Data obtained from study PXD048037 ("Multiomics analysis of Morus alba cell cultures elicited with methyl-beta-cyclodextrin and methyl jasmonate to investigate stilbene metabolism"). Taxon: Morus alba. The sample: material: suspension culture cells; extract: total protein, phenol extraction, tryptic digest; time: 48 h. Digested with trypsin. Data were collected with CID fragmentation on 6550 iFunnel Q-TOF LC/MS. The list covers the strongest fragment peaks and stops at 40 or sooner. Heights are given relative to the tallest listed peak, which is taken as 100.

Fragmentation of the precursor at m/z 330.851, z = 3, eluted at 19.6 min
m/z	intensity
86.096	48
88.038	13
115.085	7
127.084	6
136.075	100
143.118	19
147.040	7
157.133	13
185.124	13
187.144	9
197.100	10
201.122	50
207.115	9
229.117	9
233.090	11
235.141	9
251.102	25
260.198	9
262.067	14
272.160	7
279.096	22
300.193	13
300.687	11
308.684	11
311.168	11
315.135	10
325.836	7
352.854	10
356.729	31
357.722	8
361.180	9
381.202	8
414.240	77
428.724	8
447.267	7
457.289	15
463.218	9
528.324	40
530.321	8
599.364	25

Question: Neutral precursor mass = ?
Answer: Applying (m/z − 1.00728) × 3 yields 989.531 Da.

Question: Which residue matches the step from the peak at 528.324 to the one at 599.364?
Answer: The difference is 71.040, which corresponds to alanine (A), residue mass 71.037.

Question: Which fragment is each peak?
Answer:
ion	m/z
y4	457.289
y5 +A	528.324
y6 +A	599.364
y7(2+) +I	356.729
y8(2+) +D	414.240
b2 +YD	279.096
b4 +IA	463.218
a2	251.102
internal DI-CO	201.122
internal DI	229.117
immonium L/I	86.096
immonium D	88.038
immonium Y	136.075

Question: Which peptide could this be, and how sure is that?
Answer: {"YDIAAGRPK": 0.99}

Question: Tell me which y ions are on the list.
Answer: y4, y5, y6, y7 and y8.

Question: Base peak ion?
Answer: m/z 136.075, ion immonium Y, the immonium ion of tyrosine.

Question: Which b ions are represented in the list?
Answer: b2 and b4.